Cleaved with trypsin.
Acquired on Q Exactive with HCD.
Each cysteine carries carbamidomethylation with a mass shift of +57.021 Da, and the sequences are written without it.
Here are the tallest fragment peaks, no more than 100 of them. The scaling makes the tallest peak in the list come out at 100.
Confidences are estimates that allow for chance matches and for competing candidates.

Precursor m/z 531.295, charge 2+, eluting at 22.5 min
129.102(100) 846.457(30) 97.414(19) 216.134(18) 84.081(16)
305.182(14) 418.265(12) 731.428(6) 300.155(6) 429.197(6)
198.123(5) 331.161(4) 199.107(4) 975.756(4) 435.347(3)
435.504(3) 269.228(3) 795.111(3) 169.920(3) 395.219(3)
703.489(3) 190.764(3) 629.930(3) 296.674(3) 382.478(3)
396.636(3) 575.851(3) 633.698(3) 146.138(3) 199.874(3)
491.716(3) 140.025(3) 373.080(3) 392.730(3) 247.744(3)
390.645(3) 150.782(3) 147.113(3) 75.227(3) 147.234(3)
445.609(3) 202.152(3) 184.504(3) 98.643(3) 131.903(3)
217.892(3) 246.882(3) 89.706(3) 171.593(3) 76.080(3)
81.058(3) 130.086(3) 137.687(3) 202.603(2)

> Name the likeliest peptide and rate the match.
{"SKDALEIGTK": "near certain, 99%"}

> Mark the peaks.
129.102 y1-18 | 846.457 y8 | 216.134 b2 | 84.081 imm. K-17 | 305.182 y3 | 418.265 y4 | 731.428 y7 | 300.155 DAL internal | 429.197 DALE internal | 198.123 b2-18 | 331.161 b3 | 199.107 b2-17 | 147.113 y1 | 130.086 y1-17

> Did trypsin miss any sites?
Missed sites: 1, after K2.

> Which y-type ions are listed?
y1, y3, y4, y7 and y8.

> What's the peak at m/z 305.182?
The identity of the m/z 305.182 peak is y3: the last 3 residues (GTK), charge 1+.